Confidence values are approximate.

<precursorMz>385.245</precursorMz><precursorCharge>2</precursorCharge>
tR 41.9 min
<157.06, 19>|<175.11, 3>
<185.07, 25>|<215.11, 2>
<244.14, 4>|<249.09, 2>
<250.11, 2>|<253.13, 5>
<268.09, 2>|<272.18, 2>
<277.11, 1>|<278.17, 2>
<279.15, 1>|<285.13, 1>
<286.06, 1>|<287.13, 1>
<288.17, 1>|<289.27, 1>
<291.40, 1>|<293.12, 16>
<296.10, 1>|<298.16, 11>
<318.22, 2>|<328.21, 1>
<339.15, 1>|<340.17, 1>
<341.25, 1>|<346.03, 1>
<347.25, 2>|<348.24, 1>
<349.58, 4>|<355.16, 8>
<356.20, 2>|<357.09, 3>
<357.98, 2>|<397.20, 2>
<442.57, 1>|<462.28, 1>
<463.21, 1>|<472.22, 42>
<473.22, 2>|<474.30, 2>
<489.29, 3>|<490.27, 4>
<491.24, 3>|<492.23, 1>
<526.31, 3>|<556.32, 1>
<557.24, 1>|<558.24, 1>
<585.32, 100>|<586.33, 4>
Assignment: ALIVEPK
P(correct): 99%
Other possibilities: nothing close
Modified residues: none | Theoretical neutral mass: 768.4745 Da | Intensity explained: 77% | Bonds covered: 4 of 6 | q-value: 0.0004 | Measured neutral mass: 768.475 Da
Peaks accounted for: {"244.14": "y2", "472.22": "y4", "585.32": "y5", "293.12": "y5++", "349.58": "y6++", "185.07": "b2", "298.16": "b3", "526.31": "b5", "355.16": "y3-H2O", "157.06": "a2", "473.22": "y4 isotope", "586.33": "y5 isotope"}

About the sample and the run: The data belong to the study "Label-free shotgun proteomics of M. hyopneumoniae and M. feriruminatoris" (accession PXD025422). Species in the dataset: Mesomycoplasma hyopneumoniae 232 and Mycoplasma feriruminatoris. The sample: strain: 232; material: cells; medium: Hayflick medium without glucose with 0.5% sodium pyruvate; time: 48 h growth. Digestion enzyme: trypsin. Recorded with CID fragmentation (instrument: LTQ Orbitrap Velos). Fragment tolerance: 0.5 m/z.